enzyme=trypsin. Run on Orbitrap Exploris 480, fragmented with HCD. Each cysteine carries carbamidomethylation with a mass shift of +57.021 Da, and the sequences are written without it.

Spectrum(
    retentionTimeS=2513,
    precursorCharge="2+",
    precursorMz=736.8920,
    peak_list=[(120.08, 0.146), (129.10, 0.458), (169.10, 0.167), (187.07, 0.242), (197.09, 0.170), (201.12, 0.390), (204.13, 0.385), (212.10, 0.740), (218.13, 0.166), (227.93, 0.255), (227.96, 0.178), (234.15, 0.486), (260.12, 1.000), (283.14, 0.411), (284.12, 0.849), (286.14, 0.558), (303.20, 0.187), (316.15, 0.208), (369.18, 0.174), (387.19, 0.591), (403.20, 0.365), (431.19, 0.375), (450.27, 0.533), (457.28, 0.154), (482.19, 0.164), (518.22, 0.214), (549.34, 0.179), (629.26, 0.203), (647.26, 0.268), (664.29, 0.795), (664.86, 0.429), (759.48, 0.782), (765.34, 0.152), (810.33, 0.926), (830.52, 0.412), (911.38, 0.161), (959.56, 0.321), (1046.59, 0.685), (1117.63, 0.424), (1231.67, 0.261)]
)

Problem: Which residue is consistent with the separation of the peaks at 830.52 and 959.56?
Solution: For a gap of 129.04, the match is glutamate (E), with residue mass 129.04.

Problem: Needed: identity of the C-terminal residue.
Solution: Lysine, symbol K.

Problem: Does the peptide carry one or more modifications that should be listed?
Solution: No modifications to list.

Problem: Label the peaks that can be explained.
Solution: [(204.13, "y_2"), (303.20, "y_3"), (450.27, "y_4"), (549.34, "y_5"), (759.48, "y_7"), (830.52, "y_8"), (959.56, "y_9"), (1046.59, "y_10"), (1117.63, "y_11"), (1231.67, "y_12"), (664.86, "y_13++"), (129.10, "y_1-H2O"), (283.14, "int PNA"), (457.28, "int PLVF"), (120.08, "imm(F)")]

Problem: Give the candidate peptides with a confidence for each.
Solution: GSPNASEAPLVFVGK
Confidence: 0.99